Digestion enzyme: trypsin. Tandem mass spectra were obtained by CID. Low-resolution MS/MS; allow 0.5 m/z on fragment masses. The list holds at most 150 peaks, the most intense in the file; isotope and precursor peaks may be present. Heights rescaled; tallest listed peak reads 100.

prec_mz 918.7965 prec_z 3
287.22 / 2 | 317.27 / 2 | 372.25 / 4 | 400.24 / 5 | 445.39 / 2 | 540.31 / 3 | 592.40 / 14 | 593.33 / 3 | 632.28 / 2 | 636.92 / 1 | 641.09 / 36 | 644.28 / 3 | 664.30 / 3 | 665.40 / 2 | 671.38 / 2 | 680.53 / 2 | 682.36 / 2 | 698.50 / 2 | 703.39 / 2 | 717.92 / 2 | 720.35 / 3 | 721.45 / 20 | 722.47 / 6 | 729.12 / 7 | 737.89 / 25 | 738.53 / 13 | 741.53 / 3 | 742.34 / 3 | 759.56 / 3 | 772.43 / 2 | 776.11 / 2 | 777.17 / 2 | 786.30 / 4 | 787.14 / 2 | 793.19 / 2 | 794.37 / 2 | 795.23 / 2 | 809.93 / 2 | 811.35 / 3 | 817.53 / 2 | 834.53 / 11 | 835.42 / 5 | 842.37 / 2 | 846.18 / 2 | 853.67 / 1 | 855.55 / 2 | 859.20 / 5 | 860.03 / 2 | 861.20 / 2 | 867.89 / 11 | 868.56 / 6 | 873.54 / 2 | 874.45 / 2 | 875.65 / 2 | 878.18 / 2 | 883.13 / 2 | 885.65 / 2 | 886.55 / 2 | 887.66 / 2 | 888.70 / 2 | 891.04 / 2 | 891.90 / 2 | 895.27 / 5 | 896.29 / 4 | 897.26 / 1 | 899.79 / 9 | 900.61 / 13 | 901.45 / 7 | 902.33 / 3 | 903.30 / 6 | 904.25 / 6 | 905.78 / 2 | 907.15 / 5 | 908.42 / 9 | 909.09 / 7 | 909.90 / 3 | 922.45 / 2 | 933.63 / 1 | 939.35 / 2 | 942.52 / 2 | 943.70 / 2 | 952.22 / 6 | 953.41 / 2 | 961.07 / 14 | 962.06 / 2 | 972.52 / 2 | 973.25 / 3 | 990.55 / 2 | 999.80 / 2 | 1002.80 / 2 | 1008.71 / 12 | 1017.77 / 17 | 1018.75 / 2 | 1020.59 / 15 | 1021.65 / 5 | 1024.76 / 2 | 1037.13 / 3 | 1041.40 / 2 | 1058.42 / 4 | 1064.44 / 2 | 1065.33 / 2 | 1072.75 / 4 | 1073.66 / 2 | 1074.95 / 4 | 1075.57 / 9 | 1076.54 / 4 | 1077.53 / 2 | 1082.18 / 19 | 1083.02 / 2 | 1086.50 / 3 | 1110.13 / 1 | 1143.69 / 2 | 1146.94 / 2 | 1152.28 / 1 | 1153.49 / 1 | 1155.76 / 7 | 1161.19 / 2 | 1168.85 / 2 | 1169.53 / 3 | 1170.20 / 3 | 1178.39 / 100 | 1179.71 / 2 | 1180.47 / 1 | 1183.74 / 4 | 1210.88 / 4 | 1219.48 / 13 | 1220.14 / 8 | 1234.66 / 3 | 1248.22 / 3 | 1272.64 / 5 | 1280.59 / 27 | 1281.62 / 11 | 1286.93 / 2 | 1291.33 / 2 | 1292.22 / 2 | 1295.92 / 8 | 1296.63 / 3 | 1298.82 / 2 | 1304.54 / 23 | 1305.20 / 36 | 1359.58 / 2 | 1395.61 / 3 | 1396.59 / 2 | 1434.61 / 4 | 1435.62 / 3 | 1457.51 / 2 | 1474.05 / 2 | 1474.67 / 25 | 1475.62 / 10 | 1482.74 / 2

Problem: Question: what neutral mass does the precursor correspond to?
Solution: 2753.368 Da; that is (m/z − 1.00728) times 3.

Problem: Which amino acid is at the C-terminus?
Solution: The residue is lysine (K).

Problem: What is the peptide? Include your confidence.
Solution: ATNLPNAEKFGESDPYVSIEFQGIK - near certain, 99%

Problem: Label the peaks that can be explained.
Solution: 317.27 y3; 400.24 b4; 445.39 y4; 592.40 y5; 641.09 y11++; 698.50 y12++; 721.45 y6; 722.47 y6 13C; 737.89 b14++; 811.35 b8; 834.53 y7; 835.42 y7 13C; 867.89 b16++; 908.42 y16++ or b17-H2O++; 961.07 b18++; 1008.71 b19-H2O++; 1017.77 b19++; 1020.59 y9; 1021.65 y9 13C; 1037.13 y18++; 1082.18 b20++; 1086.50 b10; 1178.39 y21++; 1183.74 y10; 1219.48 b22++; 1234.66 y22++; 1248.22 b23++; 1272.64 b12; 1280.59 y11; 1281.62 y11 13C; 1304.54 b24++; 1474.67 b14; 1475.62 b14 13C; 1482.74 y13

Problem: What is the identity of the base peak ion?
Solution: m/z 1178.39 is labelled y21++, which refers to the last 21 residues (PNAEKFGESDPYVSIEFQGIK), charge 2+.

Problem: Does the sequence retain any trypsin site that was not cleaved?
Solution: After K9; 1 in total.

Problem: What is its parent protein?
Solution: C2 domain-containing protein (A0A8W8J0S9), residues 10 to 34; the same sequence is also encoded elsewhere (other genes: 3).